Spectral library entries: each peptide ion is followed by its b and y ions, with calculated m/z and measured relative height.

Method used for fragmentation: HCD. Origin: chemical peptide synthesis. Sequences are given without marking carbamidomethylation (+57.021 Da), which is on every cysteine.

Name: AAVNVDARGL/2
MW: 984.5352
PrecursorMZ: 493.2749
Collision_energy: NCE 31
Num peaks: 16
143.081 23 b2+
189.123 1 y2+
242.150 17 b3+
315.682 2 y6++
345.224 4 y3+
356.193 13 b4+
372.704 3 y7++
416.262 51 y4+
422.238 6 y8++
455.261 5 b5+
531.289 73 y5+
630.357 48 y6+
744.400 100 y7+
843.468 22 y8+
854.448 5 b9+
914.505 2 y9+

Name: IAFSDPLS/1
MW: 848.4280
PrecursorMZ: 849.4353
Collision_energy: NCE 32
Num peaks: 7
185.128 28 b2+
219.134 8 y2+
316.187 100 y3+
332.197 13 b3+
431.214 12 y4+
534.256 14 b5+
631.309 7 b6+

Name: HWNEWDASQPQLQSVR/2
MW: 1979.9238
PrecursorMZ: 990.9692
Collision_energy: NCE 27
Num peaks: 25
175.119 16 y1+
324.146 98 b2+
361.219 16 y3+
438.188 11 b3+
489.278 15 y4+
567.231 35 b4+
602.362 10 y5+
730.421 4 y6+
753.310 21 b5+
827.473 100 y7+
868.337 35 b6+
922.440 9 y15++
939.374 18 b7+
955.532 18 y8+
1026.406 9 b8+
1042.564 35 y9+
1113.601 56 y10+
1154.465 42 b9+
1228.628 41 y11+
1414.707 28 y12+
1543.750 21 y13+
1620.719 4 b13+
1657.793 65 y14+
1806.819 4 b15+
1843.872 8 y15+

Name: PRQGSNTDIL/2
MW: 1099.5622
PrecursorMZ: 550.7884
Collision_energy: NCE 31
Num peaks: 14
132.102 6 y1+
245.186 7 y2+
254.161 4 b2+
320.662 4 b6++
371.186 3 b7++
382.220 1 b3+
428.699 93 b8++
439.241 2 b4+
485.241 3 b9++
526.273 3 b5+
640.316 7 b6+
741.364 4 b7+
856.391 100 b8+
969.475 11 b9+

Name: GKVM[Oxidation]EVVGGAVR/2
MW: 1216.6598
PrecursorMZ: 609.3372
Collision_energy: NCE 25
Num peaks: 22
175.119 26 y1+
186.124 86 b2+
274.187 6 y2+
285.192 46 b3+
345.224 5 y3+
402.246 19 y4+
432.228 23 b4+
459.267 96 y5+
467.245 10 y9++
516.779 78 y10++
558.336 91 y6+
561.270 29 b5+
580.826 16 y11++
657.404 65 y7+
660.339 50 b6+
759.407 38 b7+
786.447 77 y8+
816.428 10 b8+
933.482 100 y9+
944.487 6 b10+
1032.551 73 y10+
1043.555 13 b11+

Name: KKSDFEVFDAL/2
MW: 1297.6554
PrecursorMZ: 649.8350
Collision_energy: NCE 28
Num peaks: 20
132.102 35 y1+
203.139 56 y2+
257.197 9 b2+
318.166 12 y3+
344.229 2 b3+
368.187 4 b6++
417.721 14 b7++
459.256 10 b4+
465.234 12 y4+
548.769 100 b9++
564.303 3 y5+
584.288 43 b10++
606.325 9 b5+
693.345 1 y6+
735.367 26 b6+
834.436 56 b7+
981.504 27 b8+
1096.531 37 b9+
1167.568 20 b10+
1170.568 1 y10+

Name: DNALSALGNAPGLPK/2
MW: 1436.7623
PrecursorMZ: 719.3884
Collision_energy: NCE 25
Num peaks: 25
147.113 3 y1+
230.077 23 b2+
244.166 60 y2+
301.114 67 b3+
357.250 2 y3+
414.198 23 b4+
414.271 2 y4+
501.230 11 b5+
511.324 42 y5+
569.335 4 y12++
572.267 15 b6+
582.361 12 y6+
604.854 2 y13++
685.352 13 b7+
696.404 17 y7+
742.373 3 b8+
753.425 100 y8+
856.416 2 b9+
866.509 48 y9+
927.453 26 b10+
937.547 37 y10+
1024.579 91 y11+
1137.663 16 y12+
1194.611 15 b13+
1208.700 2 y13+

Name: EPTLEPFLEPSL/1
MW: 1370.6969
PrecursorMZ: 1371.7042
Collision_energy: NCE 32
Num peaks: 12
219.134 28 y2+
227.103 10 b2+
316.187 98 y3+
328.150 20 b3+
441.234 100 b4+
445.229 12 y4+
570.277 74 b5+
667.330 13 b6+
802.435 54 y7+
814.398 16 b7+
927.482 35 b8+
1056.525 27 b9+

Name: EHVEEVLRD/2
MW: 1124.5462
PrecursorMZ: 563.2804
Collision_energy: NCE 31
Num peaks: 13
267.109 75 b2+
290.146 9 y2+
366.177 30 b3+
403.230 11 y3+
495.220 4 b4+
496.762 6 b8++
498.759 44 y8++
502.298 16 y4+
624.262 2 b5+
631.341 28 y5+
723.331 3 b6+
760.384 86 y6+
859.452 100 y7+